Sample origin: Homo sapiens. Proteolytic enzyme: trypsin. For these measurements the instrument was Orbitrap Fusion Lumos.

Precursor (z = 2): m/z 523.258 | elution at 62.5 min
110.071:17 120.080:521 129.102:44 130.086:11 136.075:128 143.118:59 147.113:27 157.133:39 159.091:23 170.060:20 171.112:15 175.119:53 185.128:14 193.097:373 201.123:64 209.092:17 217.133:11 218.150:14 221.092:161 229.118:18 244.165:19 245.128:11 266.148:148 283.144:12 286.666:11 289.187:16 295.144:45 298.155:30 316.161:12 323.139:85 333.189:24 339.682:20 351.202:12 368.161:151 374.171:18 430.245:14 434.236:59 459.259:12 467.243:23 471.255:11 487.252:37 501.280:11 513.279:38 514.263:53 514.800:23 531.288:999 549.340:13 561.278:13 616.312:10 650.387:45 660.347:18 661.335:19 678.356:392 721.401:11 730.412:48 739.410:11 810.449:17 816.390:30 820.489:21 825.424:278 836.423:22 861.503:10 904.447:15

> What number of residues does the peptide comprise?
Number of residues: 9.

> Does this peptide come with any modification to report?
No, none.

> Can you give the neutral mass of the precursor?
Applying (m/z − 1.00728) × 2 yields 1044.501 Da.

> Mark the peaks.
175.12 y1, 333.19 y3, 434.24 y4, 531.29 y5, 266.15 y5^2+, 678.36 y6, 339.68 y6^2+, 825.42 y7, 221.09 b2, 368.16 b3, 316.16 y3-17, 513.28 y5-18, 660.35 y6-18, 661.34 y6-17, 193.10 a2, 217.13 FP-28 internal, 245.13 FP internal, 295.14 FF internal, 120.08 Imm-F, 136.08 Imm-Y

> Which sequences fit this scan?
GYFFPTSAR
ID confidence: near certain

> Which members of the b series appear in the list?
b2 and b3.

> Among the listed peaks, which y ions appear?
y1, y3, y4, y5, y6 and y7.

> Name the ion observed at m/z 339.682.
The signal at m/z 339.682 corresponds to y6^2+, namely the last 6 residues (FPTSAR), charge 2+.

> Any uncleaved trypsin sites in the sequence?
Zero missed sites.